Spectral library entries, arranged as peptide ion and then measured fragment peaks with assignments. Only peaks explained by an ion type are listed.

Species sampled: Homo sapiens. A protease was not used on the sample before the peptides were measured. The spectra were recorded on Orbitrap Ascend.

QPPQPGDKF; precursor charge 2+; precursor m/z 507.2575
120.081 = 27% (imm. F)
198.124 = 8% (a2)
208.108 = 25% (b2-H2O)
209.092 = 13% (b2-NH3)
226.119 = 34% (b2)
270.109 = 9% (internal-PGD)
294.181 = 5% (y2)
323.173 = 4% (b3)
380.194 = 6% (internal-PQPG)
386.190 = 4% (y7-NH3^2)
394.701 = 11% (y7^2)
398.203 = 20% (internal-PGDK)
433.220 = 13% (b4-H2O)
545.272 = 6% (y5-H2O)
563.283 = 100% (y5)
702.322 = 8% (b7-H2O)
788.394 = 40% (y7)
830.418 = 6% (b8-H2O)
Probability: 99%